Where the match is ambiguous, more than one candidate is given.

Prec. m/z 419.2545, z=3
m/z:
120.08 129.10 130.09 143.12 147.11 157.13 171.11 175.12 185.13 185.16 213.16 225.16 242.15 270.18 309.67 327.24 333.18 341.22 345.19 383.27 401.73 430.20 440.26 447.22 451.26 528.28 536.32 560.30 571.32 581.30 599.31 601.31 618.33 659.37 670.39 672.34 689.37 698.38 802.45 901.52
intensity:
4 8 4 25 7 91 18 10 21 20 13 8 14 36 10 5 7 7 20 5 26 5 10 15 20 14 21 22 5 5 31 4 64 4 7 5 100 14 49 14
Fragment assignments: 175.12 is y1, 618.33 is y6, 309.67 is y6^2, 689.37 is y7, 345.19 is y7^2, 802.45 is y8, 401.73 is y8^2, 901.52 is y9, 451.26 is y9^2, 536.32 is y11^2, 185.13 is b2, 242.15 is b3, 601.31 is y6-NH3, 672.34 is y7-NH3, 157.13 is a2, 143.12 is int. IG-CO, 171.11 is int. IG, 185.16 is int. IV-CO, 213.16 is int. IV, 270.18 is int. GIV, 341.22 is int. VLAG, 383.27 is int. IGIV
Best candidate: AIGIVLAGGNSKR
Est. probability: 0.99
Modified residues: none
Formula: C54H98N18O16
Precursor mass error: +0.7 ppm
Intensity explained: 77%
Observed mass: 1254.742 Da
Stretches of unproven order: A1-I2, G8-K12
Likely co-fragmented peptide: ERLEAVLNGEK, 3+, precursor 419.90. Ions: 147.11 is y1, 333.18 is y3, 447.22 is y4, 528.28 is b4, 560.30 is y5, 599.31 is b5, 659.37 is y6, 698.38 is b6

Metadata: Recorded for this sample: material: cell lysate; treatment: vehicle (DMSO); time: 4 h. Proteins were proteolysed with trypsin. The instrument in this experiment was Orbitrap Fusion.